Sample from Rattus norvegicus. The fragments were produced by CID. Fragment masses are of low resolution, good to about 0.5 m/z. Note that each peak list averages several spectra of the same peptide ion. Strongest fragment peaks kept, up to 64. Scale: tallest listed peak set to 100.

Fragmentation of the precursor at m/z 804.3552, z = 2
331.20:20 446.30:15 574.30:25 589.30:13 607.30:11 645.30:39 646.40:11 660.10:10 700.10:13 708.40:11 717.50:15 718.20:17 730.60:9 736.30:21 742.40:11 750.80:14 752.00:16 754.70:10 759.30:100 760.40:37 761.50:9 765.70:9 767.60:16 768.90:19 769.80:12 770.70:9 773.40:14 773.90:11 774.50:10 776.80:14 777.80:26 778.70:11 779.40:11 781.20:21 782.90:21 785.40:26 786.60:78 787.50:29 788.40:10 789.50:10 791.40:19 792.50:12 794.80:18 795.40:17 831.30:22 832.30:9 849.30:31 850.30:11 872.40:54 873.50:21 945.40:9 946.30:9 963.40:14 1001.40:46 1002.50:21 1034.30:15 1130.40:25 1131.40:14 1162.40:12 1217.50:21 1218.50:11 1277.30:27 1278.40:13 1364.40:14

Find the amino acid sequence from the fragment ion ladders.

A neutral mass of 1606.696 Da follows from the precursor at m/z 804.3552 with charge 2+.

y-ion series, C-terminus onward, starting at 19.018 (water plus a proton):
y 331.20: +312.18 = maybe R + R
y 446.30: +115.10 = D
y 574.30: +128.00 = K/Q
y 645.30: +71.00 = A
y 759.30: +114.00 = N
y 872.40: +113.10 = L/I
y 1001.40: +129.00 = E
y 1130.40: +129.00 = E
y 1217.50: +87.10 = S
Beyond the last y ion, up to the whole peptide (MH+): 390.20 = residues not identified by this step

b ladder (N-terminus first), start = proton (1.007):
b 607.30: +606.29 = residues not identified by this step
b 736.30: +129.00 = E
b 849.30: +113.00 = L/I
b 963.40: +114.10 = N
b 1034.30: +70.90 = A
b 1162.40: +128.10 = K/Q
b 1364.40: +202.00 = a gap that may be A + M, or C + V, or D + S, or T + T (this step gives no order)
Mass difference, last b ion to MH+ minus H2O: 225.29 = a gap that may be K/Q + P (this step gives no order)

Between the cleavages of b 1364.40 and y 331.20, by the precursor mass: 86.89 = S

Result: [390.20]SEELNA(K/Q)DS[225.29], incomplete where a mass is shown. L stands for leucine or isoleucine, which have the same mass.

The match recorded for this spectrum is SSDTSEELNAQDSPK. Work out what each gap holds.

- SSDT: calculated 390.139, observed 390.20
- PK: calculated 225.148, observed 225.29
Peptide mass: 1606.696 Da (calculated).

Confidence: secure
Explained peaks:
y(3) 331.20
y(4) 446.30
y(5) 574.30
b(6) 607.30
y(6) 645.30
y(6) iso1 646.40
y(13) 2+ 717.50
b(7)-H2O 718.20
b(7) 736.30
y(7) 759.30
y(7) iso1 760.40
parent-H2O 2+ 795.40
b(8)-H2O 831.30
b(8)-H2O iso1 832.30
b(8) 849.30
b(8) iso1 850.30
y(8) 872.40
y(8) iso1 873.50
b(9)-H2O 945.40
b(9) 963.40
y(9) 1001.40
y(9) iso1 1002.50
b(10) 1034.30
y(10) 1130.40
y(10) iso1 1131.40
b(11) 1162.40
y(11) 1217.50
y(11) iso1 1218.50
b(13) 1364.40